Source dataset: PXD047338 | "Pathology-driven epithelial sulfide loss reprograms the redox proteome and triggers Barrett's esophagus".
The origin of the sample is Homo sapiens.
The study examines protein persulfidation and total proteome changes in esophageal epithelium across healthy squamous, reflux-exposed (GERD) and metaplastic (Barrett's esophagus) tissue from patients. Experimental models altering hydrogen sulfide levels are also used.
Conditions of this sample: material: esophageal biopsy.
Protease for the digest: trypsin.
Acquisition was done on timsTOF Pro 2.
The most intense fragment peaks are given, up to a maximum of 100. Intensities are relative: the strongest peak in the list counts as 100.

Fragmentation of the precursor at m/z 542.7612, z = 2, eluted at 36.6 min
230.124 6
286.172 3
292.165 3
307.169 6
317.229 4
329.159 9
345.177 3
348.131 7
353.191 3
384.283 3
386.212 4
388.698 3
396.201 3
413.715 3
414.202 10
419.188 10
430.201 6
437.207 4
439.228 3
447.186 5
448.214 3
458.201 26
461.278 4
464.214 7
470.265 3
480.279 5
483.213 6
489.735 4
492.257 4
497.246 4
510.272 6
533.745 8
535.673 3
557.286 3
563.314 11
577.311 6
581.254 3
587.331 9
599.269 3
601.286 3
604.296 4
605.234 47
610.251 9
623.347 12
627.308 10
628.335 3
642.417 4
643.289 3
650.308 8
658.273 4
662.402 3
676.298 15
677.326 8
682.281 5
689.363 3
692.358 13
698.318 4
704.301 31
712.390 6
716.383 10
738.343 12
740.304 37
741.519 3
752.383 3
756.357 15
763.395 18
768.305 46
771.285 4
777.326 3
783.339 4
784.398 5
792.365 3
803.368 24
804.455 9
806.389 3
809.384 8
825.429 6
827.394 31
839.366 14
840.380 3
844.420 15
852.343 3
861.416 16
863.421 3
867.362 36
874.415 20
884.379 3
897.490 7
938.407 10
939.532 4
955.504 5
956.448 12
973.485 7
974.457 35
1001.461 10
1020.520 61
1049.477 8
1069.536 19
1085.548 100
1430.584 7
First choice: none found